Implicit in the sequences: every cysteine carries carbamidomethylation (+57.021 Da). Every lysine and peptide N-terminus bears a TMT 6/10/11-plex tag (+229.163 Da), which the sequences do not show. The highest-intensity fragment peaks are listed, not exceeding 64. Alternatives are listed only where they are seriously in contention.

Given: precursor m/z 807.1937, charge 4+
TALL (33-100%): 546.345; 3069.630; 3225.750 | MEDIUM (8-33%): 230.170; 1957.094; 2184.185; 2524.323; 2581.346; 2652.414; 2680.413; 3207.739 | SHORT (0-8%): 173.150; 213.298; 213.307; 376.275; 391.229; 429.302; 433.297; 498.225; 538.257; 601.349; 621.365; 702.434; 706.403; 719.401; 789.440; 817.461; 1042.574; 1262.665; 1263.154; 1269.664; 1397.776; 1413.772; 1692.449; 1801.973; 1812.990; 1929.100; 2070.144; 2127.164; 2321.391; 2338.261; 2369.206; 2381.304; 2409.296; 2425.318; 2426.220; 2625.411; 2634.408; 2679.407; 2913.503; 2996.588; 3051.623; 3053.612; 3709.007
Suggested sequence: GGLGSP(+15.99)GP(+15.99)KGDKGEP(+15.99)GGPGADGVP(+15.99)GK (prob. 0.75)
Peak annotations: 230.170 is intact tag, 376.275 is y1, 429.302 is a3, 433.297 is y2, 546.345 is y3, 601.349 is b5, 621.365 is b9^2+, 702.434 is y5, 817.461 is y6, 1042.574 is y9, 1262.665 is b21^2+, 1269.664 is y12, 1413.772 is b11, 1812.990 is y15, 1929.100 is a14, 1957.094 is b14, 2070.144 is b15, 2127.164 is b16, 2184.185 is b17, 2338.261 is b19, 2381.304 is a20, 2409.296 is b20, 2524.323 is b21, 2581.346 is b22, 2625.411 is y21, 2652.414 is a23, 2680.413 is b23, 3225.750 is p

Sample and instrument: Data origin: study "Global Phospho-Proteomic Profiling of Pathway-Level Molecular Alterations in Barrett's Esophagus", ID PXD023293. Source species: Homo sapiens. Sample conditions: material: esophageal biopsy; multiplexed: Barrett's esophagus, paired adjacent normal and non-Barrett's control biopsies. The proteins were cleaved with trypsin. Mass spectrometer: Q Exactive HF-X. Charge deconvolution was applied to those fragments whose charge was readable.